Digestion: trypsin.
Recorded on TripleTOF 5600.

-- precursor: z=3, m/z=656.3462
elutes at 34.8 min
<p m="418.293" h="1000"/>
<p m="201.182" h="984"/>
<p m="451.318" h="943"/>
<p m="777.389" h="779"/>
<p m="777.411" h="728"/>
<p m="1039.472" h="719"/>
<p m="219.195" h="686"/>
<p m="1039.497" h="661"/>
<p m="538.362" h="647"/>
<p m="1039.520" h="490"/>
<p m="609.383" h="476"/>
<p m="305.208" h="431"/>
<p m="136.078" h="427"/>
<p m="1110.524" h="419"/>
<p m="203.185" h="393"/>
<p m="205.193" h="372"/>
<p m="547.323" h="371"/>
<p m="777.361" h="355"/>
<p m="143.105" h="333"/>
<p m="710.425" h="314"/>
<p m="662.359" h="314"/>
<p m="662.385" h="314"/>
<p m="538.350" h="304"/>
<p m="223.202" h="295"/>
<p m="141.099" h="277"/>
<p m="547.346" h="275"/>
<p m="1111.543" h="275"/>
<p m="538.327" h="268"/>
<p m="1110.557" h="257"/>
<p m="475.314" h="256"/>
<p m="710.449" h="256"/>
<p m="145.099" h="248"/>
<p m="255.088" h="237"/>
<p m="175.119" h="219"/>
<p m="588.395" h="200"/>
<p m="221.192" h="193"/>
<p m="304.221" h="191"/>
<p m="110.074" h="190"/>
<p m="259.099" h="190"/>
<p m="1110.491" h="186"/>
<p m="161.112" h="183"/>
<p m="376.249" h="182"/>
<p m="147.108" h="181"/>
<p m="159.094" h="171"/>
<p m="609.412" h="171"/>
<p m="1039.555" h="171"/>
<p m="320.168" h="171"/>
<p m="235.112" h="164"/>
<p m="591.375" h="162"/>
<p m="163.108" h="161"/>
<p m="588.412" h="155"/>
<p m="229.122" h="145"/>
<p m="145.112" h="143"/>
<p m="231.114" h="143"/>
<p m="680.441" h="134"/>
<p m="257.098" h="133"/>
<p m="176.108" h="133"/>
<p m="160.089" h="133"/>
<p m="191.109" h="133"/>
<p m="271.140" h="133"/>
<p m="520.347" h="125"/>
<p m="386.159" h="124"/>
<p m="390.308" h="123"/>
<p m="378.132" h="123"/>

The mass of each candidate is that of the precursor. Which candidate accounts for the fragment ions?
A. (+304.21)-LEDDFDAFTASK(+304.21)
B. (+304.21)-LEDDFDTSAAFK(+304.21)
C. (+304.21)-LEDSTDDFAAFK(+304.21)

Best fit: A
Count of matched b and y ions: 10 for A, 6 for B and 4 for C.

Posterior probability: 99%
Peak assignments:
ion	m/z
y1	451.32
y2	538.35
y3	609.38
y4	710.43
b1	418.29
b2	547.35
b3	662.36
b4	777.39
b6	1039.50
b7	1110.52
y2-H2O	520.35
y3-H2O	591.38
a1	390.31